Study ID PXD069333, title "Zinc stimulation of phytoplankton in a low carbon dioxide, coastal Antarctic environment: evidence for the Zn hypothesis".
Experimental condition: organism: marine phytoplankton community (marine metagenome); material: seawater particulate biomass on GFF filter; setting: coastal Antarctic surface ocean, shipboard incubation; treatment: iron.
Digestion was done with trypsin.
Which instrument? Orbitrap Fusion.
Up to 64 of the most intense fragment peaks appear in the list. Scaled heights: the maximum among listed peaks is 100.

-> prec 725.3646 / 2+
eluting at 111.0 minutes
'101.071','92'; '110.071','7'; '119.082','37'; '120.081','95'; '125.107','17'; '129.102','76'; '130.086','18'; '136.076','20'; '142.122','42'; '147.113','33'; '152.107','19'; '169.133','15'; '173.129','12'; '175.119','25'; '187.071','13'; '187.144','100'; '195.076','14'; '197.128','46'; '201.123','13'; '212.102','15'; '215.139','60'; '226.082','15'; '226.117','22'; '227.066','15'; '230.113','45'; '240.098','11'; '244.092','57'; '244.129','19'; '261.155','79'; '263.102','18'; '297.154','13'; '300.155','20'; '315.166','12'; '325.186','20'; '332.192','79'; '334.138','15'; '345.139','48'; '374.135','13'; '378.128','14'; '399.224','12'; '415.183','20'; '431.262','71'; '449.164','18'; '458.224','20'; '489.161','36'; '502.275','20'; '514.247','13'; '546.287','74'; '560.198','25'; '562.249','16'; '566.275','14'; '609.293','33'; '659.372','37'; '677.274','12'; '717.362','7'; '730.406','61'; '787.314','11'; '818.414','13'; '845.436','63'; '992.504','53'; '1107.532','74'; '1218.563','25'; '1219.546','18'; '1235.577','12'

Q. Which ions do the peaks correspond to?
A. 101.071: immonium Q, 120.081: immonium F, 129.102: y1-H2O, 130.086: y1-NH3, 147.113: y1, 187.071: int. DA, 187.144: a2, 197.128: b2-H2O, 212.102: int. TQ-H2O, 215.139: b2, 230.113: int. TQ, 244.092: int. QD, 244.129: y2-NH3, 261.155: y2, 263.102: int. DF, 300.155: int. DAL, 315.166: y3-NH3, 325.186: b3-H2O, 332.192: y3, 334.138: int. FDA, 345.139: int. TQD, 378.128: int. DFD, 399.224: int. ALDV, 415.183: int. DALD, 431.262: y4, 449.164: int. DFDA, 458.224: b4, 546.287: y5, 609.293: y11-H2O^2, 659.372: y6, 730.406: y7, 845.436: y8, 992.504: y9, 1107.532: y10, 1218.563: y11-NH3

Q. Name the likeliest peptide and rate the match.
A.
- LTQDFDALDVANK: 0.99